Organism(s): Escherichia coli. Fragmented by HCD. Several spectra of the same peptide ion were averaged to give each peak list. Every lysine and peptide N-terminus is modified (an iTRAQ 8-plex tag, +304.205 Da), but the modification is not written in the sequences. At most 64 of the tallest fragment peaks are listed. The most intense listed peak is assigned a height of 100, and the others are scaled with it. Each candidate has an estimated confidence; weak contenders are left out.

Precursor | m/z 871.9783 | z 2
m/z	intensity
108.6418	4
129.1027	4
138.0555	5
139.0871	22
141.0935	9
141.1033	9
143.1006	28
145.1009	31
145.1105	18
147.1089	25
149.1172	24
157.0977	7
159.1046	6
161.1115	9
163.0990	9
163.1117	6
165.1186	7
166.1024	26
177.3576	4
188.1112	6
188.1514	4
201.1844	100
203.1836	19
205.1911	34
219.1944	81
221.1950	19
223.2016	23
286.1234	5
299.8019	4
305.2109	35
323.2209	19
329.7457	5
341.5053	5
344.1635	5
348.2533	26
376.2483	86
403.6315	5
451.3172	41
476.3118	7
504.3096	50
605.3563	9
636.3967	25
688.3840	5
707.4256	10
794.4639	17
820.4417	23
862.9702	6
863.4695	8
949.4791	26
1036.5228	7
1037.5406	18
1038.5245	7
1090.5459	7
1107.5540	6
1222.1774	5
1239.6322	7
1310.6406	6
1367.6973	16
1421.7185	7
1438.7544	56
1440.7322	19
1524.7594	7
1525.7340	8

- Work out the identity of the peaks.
  451.3172 (y1 +K), 636.3967 (y3 +GQ), 707.4256 (y4 +A), 794.4639 (y5 +S), 1037.5406 (y7 +NE), 1239.6322 (y9 +TT), 1367.6973 (y10 +Q), 376.2483 (b1 +A), 504.3096 (b2 +Q), 605.3563 (b3 +T), 820.4417 (b5 +TN), 949.4791 (b6 +E), 1036.5228 (b7 +S), 1107.5540 (b8 +A), 688.3840 (b4-H2O), 1090.5459 (b8-NH3), 348.2533 (a1), 476.3118 (a2), 862.9702 (parent-H2O++), 863.4695 (parent-NH3++), 305.2109 (intact tag)

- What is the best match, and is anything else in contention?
  AQTTNESAGQK (near certain, 99%)

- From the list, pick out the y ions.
  y1, y3, y4, y5, y7, y9 and y10.

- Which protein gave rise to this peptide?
  Osmotically-inducible protein Y (osmY, P0AFH8), residues 32 to 42.